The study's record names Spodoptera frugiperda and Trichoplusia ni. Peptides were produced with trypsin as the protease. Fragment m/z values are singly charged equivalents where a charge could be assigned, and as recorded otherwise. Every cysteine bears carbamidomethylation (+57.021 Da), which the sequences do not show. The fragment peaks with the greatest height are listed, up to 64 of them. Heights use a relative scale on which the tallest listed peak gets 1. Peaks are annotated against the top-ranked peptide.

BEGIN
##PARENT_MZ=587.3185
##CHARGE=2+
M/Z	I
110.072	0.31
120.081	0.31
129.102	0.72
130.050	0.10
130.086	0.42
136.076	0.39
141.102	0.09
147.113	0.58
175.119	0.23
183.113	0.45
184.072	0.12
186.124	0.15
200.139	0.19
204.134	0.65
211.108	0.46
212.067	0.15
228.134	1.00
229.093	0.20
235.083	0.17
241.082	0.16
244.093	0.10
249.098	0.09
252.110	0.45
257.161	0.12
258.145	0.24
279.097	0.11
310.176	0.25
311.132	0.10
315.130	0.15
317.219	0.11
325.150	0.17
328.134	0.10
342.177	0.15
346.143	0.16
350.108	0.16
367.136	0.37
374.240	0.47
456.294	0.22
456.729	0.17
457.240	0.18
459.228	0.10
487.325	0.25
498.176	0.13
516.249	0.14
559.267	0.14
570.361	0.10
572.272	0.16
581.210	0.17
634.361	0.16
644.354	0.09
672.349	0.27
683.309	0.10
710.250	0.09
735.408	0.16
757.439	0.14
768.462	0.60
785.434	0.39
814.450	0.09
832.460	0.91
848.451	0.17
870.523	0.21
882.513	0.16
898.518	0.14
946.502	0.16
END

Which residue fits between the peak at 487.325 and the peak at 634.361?
The observed gap, 147.036, agrees with the residue mass of methionine (M) with oxidation, 147.035.

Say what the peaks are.
147.113 = y1+ +K; 204.134 = y2+ +G; 317.219 = y3+ +I; 374.240 = y4+ +G; 487.325 = y5+ +I; 634.361 = y6+ +M[+15.9949]; 735.408 = y7+ +T; 832.460 = y8+ +P; 946.502 = y9+ +N; 228.134 = b2+ +LN; 342.177 = b3+ +N; 129.102 = y1-H2O+; 130.086 = y1-NH3+; 186.124 = y2-H2O+; 570.361 = y6-CH4SO+; 768.462 = y8-CH4SO+; 814.450 = y8-H2O+; 211.108 = b2-NH3+; 325.150 = b3-NH3+; 200.139 = a2+; 328.134 = int PTM[+15.9949]-H2O; 346.143 = int PTM[+15.9949]; 459.228 = int PTM[+15.9949]I; 516.249 = int PTM[+15.9949]IG

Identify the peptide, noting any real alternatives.
LNNPTM[+15.9949]IGIGK, 0.99